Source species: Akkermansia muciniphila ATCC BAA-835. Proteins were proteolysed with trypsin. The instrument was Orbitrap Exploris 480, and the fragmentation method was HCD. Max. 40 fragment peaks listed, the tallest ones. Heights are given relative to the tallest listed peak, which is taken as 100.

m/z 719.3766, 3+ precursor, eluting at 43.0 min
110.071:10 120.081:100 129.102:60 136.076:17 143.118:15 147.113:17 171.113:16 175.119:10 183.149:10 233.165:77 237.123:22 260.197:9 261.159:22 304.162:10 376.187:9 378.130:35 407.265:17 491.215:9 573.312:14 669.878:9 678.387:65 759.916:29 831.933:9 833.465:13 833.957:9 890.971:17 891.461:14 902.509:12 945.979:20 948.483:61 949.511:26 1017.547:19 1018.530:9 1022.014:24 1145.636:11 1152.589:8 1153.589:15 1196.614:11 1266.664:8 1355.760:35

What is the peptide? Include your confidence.
LFDDFYPLKDNGPNIFIK
How sure: secure

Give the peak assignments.
120.081 = Imm-F; 129.102 = y1-H2O; 136.076 = Imm-Y; 147.113 = y1; 233.165 = a2; 260.197 = y2; 261.159 = b2; 376.187 = b3; 378.130 = int FDD; 407.265 = y3; 491.215 = b4; 573.312 = y10^2; 669.878 = y12-NH3^2; 678.387 = y12^2; 759.916 = y13^2; 833.465 = y14^2; 890.971 = y15^2; 902.509 = y8; 948.483 = y16^2; 1017.547 = y9; 1022.014 = y17^2; 1145.636 = y10; 1355.760 = y12